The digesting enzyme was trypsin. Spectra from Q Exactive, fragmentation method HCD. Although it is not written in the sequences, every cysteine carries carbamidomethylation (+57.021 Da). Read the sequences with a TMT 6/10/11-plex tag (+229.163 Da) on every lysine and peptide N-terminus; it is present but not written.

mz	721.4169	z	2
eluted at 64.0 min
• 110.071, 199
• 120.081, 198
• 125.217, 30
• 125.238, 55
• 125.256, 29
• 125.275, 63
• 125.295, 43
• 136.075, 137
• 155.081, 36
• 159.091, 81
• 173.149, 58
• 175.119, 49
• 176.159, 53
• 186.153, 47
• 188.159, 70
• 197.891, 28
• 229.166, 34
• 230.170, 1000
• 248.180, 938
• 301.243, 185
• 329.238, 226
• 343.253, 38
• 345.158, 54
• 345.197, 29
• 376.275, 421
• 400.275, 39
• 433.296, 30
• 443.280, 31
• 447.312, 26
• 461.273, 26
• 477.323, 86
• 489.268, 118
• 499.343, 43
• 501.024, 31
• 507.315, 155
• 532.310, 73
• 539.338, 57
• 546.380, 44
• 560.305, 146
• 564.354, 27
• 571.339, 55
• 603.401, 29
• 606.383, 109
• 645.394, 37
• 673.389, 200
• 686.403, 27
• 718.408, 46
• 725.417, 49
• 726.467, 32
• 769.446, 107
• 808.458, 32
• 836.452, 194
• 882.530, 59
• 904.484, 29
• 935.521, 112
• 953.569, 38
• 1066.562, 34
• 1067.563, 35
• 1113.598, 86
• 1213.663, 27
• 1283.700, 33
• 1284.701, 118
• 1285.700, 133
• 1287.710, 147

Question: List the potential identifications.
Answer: VCALYVMK
Probability correct: 99%

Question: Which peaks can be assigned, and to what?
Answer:
* 376.28 = y_1+
* 507.32 = y_2+
* 606.38 = y_3+
* 769.45 = y_4+
* 882.53 = y_5+
* 953.57 = y_6+
* 1113.60 = y_7+
* 329.24 = b_1+
* 489.27 = b_2+
* 560.31 = b_3+
* 673.39 = b_4+
* 836.45 = b_5+
* 935.52 = b_6+
* 1066.56 = b_7+
* 301.24 = a_1+
* 461.27 = a_2+
* 532.31 = a_3+
* 645.39 = a_4+
* 808.46 = a_5+
* 345.16 = int. CAL
* 136.08 = immonium Y
* 230.17 = intact tag
* 1067.56 = b_7+ isotope

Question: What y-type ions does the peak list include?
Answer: y1, y2, y3, y4, y5, y6 and y7.